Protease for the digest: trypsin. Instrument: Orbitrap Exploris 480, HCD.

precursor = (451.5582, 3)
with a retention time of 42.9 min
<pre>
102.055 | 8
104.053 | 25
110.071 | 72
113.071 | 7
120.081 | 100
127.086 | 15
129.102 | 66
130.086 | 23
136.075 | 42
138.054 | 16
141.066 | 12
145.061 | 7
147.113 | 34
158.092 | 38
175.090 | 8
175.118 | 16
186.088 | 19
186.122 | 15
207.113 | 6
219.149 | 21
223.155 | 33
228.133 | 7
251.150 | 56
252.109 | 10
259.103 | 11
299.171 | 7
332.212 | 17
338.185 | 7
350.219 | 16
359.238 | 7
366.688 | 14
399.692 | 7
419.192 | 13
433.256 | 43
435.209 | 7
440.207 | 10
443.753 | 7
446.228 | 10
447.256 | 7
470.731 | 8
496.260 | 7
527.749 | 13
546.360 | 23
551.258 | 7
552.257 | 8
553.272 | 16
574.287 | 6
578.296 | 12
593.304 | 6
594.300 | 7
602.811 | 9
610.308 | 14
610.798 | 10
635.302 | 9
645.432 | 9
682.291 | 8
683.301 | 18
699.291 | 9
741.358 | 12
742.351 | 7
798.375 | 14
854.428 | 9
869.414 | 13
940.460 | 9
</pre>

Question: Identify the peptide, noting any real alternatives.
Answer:
1. NALNAASHYTYK (confident)

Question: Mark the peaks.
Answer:
| m/z | ion |
|---|---|
| 147.11 | y1 |
| 574.29 | y4 |
| 798.38 | y6 |
| 399.69 | y6 2+ |
| 869.41 | y7 |
| 435.21 | y7 2+ |
| 940.46 | y8 |
| 470.73 | y8 2+ |
| 527.75 | y9 2+ |
| 186.09 | b2 |
| 299.17 | b3 |
| 129.10 | y1-H2O |
| 130.09 | y1-NH3 |
| 610.80 | y11-H2O 2+ |
| 158.09 | a2 |
| 110.07 | immonium H |
| 136.08 | immonium Y |

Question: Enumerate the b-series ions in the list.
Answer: b2 and b3.

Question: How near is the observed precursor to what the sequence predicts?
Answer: m/z (calc) = 451.5580; error = +0.5 ppm.

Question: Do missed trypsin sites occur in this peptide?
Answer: Zero missed sites.

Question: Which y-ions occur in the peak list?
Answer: y1, y4, y6, y7, y8 and y9.